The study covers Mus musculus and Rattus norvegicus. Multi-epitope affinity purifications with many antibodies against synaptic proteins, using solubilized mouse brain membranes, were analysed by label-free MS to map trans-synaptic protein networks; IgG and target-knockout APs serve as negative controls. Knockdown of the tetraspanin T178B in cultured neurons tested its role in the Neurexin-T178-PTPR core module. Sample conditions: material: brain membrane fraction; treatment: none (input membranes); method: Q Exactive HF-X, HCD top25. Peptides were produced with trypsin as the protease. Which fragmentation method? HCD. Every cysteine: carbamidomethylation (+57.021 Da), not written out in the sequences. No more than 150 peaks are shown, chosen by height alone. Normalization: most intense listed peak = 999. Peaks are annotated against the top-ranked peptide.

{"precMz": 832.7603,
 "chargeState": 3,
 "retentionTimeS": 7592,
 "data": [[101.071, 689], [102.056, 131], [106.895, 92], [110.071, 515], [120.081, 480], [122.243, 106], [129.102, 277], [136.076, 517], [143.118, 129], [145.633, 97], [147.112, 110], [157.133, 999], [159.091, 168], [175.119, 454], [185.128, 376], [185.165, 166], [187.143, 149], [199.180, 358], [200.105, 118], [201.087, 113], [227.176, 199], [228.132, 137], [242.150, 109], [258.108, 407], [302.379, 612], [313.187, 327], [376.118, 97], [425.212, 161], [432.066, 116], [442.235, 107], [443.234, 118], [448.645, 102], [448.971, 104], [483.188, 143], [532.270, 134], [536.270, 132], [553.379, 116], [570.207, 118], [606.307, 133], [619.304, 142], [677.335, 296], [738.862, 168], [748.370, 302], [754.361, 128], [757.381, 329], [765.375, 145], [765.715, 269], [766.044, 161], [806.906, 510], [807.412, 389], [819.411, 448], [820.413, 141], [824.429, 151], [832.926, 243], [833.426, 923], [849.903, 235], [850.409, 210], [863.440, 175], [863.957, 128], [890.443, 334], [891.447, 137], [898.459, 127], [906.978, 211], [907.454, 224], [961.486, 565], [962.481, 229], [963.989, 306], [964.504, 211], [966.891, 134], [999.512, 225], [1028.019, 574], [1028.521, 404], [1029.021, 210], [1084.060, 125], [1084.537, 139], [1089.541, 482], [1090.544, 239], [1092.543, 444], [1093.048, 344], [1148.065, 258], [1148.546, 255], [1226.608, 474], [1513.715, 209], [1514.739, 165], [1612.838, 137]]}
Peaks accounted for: 175.119 (y1 +R), 606.307 (y5), 677.335 (y6 +A), 748.370 (y7 +A), 819.411 (y8 +A), 890.443 (y9 +A), 961.486 (y10 +A), 1089.541 (y11 +Q), 1226.608 (y12 +H), 1513.715 (y15 +SSL), 757.381 (y15++), 1612.838 (y16 +V), 806.906 (y16++), 863.440 (y17++ +I), 906.978 (y18++ +S), 963.989 (y19++ +N), 999.512 (y20++ +A), 1028.019 (y21++ +G), 1092.543 (y22++ +E), 185.128 (b2 +AI), 313.187 (b3 +Q), 442.235 (b4 +E), 536.270 (y11-H2O++), 898.459 (y18-NH3++), 1148.065 (y23-NH3++), 425.212 (b4-NH3), 157.133 (a2), 200.105 (internal QA), 242.150 (internal IQ), 258.108 (internal QE), 101.071 (imm. Q), 102.056 (imm. E), 110.071 (imm. H), 807.412 (y16++ isotope), 820.413 (y8 isotope), 891.447 (y9 isotope), 962.481 (y10 isotope), 964.504 (y19++ isotope), 1028.521 (y21++ isotope), 1029.021 (y21++ 2nd isotope), 1090.544 (y11 isotope), 1093.048 (y22++ isotope), 1514.739 (y15 isotope)
Sequence: AIQEGANSIVSSLHQAAAAAACLSR [99%]
Chemical formula: C103H174N34O36S
Intensity explained: 61%
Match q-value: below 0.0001